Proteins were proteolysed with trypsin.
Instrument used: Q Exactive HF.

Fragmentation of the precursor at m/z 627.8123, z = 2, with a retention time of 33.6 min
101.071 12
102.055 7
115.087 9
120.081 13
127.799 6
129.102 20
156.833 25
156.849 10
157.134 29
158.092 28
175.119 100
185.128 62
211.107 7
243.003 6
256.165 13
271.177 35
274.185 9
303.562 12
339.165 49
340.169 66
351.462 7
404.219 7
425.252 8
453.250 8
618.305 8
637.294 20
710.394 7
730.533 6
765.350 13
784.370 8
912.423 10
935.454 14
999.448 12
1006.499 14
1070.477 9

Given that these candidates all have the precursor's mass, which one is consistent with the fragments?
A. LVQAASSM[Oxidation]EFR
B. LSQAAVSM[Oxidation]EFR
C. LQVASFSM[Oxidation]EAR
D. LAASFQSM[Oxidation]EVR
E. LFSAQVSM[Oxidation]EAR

Option D: LAASFQSM[Oxidation]EVR.

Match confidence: almost certain, 99%
Assigned peaks: 101.071 [Imm-Q] | 102.055 [Imm-E] | 120.081 [Imm-F] | 157.134 [a2] | 158.092 [y1-NH3] | 175.119 [y1] | 185.128 [b2] | 256.165 [b3] | 274.185 [y2] | 637.294 [y5] | 765.350 [y6] | 912.423 [y7] | 935.454 [y8-CH4SO] | 999.448 [y8] | 1070.477 [y9]